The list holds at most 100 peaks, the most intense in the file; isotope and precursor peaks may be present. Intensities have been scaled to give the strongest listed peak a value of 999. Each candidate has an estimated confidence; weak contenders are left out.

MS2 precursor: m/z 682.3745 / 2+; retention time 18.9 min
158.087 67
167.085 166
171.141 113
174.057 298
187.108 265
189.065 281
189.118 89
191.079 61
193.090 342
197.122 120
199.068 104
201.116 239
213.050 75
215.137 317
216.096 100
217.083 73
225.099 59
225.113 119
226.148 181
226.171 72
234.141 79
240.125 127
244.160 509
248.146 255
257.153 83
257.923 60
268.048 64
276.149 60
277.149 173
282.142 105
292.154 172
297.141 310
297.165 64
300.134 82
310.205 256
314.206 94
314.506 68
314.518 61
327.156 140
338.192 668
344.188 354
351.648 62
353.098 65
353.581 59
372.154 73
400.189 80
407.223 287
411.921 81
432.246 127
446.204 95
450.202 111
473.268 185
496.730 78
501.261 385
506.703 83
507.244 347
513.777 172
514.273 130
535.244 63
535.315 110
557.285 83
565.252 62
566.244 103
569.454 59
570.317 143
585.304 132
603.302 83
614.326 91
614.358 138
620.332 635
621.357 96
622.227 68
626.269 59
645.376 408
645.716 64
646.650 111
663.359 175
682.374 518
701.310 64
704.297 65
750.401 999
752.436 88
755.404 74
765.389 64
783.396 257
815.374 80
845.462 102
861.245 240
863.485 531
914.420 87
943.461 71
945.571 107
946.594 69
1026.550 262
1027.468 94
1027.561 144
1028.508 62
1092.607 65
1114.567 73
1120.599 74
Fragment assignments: 197.122 a2+; 226.148 y2-H2O+; 244.160 y2+; 310.205 a3+; 344.188 internal SQK; 407.223 y3+; 432.246 y7++; 473.268 a4+; 501.261 b4+; 507.244 internal SQKY; 513.777 y8++; 514.273 y8++ iso1; 535.315 y4+; 570.317 y9++; 682.374 precursor++; 750.401 y6+; 845.462 y7-H2O+; 863.485 y7+; 1026.550 y8+; 1027.561 y8+ iso1; 1120.599 b9+
Match: [Gln->pyro-Glu]-QLIYLSQKYPK
Assignment confidence: confident, 99%
Mods: cyclisation to pyroglutamate on the N-terminus
Theoretical neutral mass: 1362.7547 Da
Error: -14.9 ppm
Explained intensity: 37%
From protein: Albumin (ALB, P19121)
Position in protein: 243-253
Protein's organism: Gallus gallus
Precursor neutral mass: 1362.734 Da
Order taken from the database: Q1-L2, S6-Q7, P10-K11

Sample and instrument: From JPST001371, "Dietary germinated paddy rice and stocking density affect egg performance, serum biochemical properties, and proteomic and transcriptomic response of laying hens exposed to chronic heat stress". The sample was obtained from Gallus gallus. The peptides result from digestion with trypsin.